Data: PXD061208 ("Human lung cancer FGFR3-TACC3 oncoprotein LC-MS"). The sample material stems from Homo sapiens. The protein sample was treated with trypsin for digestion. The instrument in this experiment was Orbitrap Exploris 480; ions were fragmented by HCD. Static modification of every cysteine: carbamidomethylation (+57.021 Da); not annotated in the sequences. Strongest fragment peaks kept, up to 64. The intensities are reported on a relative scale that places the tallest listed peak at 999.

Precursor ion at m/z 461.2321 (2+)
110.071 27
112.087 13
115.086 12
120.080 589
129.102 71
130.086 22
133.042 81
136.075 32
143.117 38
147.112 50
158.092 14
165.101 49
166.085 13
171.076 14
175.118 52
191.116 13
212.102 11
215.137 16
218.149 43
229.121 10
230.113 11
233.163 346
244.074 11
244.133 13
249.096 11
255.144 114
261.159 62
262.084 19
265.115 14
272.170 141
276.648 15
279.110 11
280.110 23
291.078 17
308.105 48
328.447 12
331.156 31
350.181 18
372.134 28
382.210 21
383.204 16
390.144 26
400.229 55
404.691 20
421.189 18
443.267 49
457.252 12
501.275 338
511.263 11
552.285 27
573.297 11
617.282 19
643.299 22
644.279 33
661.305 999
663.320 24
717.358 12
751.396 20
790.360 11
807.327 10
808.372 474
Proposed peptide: IFCTQPR
Assignment confidence: confident
Molecular formula: C40H64N12O11S | Calculated mass: 920.4538 Da | Error: -4.5 ppm | Backbone bonds with an ion: 6 of 6 | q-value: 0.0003 | Protein match: 3'-5' RNA helicase YTHDC2 (YTHDC2, Q9H6S0) | Location: 243-249 | Taxon: Homo sapiens | Order not fixed by the main ion series: none
Assignments:
110.071 27 ?
112.087 13 immonium R-NH3
115.086 12 ?
120.080 589 immonium F
129.102 71 ?
130.086 22 ?
133.042 81 immonium C(cam)
136.075 32 ?
143.117 38 ?
147.112 50 ?
158.092 14 y1-NH3
165.101 49 ?
166.085 13 ?
171.076 14 ?
175.118 52 y1
191.116 13 ?
212.102 11 int(TQ-H2O)
215.137 16 ?
218.149 43 ?
229.121 10 ?
230.113 11 int(TQ)
233.163 346 a2
244.074 11 int(CT-H2O)
244.133 13 ?
249.096 11 ?
255.144 114 y2-NH3
261.159 62 b2
262.084 19 int(CT)
265.115 14 ?
272.170 141 y2
276.648 15 ?
279.110 11 ?
280.110 23 int(FC-CO)
291.078 17 ?
308.105 48 int(FC)
328.447 12 ?
331.156 31 y5++
350.181 18 ?
372.134 28 int(CTQ-H2O)
382.210 21 ?
383.204 16 y3-NH3
390.144 26 int(CTQ)
400.229 55 y3
404.691 20 y6++
421.189 18 b3
443.267 49 ?
457.252 12 ?
501.275 338 y4
511.263 11 ?
552.285 27 ?
573.297 11 ?
617.282 19 ?
643.299 22 y5-H2O
644.279 33 y5-NH3
661.305 999 y5
663.320 24 ?
717.358 12 ?
751.396 20 ?
790.360 11 y6-H2O
807.327 10 ?
808.372 474 y6